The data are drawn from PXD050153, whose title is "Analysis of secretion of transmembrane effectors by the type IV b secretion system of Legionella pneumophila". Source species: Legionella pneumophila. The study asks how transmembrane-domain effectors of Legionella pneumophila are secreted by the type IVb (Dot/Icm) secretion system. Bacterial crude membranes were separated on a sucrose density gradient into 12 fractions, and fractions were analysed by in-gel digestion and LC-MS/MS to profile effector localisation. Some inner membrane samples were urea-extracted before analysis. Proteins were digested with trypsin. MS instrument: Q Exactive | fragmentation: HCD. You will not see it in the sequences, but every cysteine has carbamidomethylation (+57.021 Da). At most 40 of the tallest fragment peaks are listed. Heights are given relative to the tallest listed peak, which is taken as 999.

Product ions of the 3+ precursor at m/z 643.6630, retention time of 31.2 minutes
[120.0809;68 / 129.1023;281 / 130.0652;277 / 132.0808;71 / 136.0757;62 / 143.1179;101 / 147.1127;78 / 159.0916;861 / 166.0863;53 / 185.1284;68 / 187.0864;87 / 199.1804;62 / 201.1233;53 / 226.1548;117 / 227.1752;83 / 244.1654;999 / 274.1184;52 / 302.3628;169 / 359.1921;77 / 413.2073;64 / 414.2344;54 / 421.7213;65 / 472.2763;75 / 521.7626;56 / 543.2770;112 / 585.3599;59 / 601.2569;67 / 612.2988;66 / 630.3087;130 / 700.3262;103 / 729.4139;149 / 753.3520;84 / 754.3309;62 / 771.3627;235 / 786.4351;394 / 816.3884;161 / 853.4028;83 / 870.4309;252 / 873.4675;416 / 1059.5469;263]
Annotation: 147.11: y1 | 244.17: y2 | 359.19: y3 | 472.28: y4 | 585.36: y5 | 729.41: y7 | 786.44: y8 | 873.47: y9 | 1059.55: y10 | 414.23: b4 | 543.28: b5 | 771.36: b8 | 870.43: b9 | 129.10: y1-H2O | 226.15: y2-H2O | 521.76: y10-NH3²⁺ | 753.35: b8-H2O | 754.33: b8-NH3 | 853.40: b9-NH3 | 143.12: a2 | 199.18: internal IL-CO | 201.12: internal SI | 227.18: internal IL | 274.12: internal WS | 159.09: Imm-W
Candidate: GLKDEGNGVWSGGSILDPK
P(correct): 99%
Modifications: none
Theoretical neutral mass: 1927.9640 Da
Mass error: +1.7 ppm
Matched intensity: 77%
Backbone bonds with an ion: 12 of 18
Peptide ends: one end was not made by the enzyme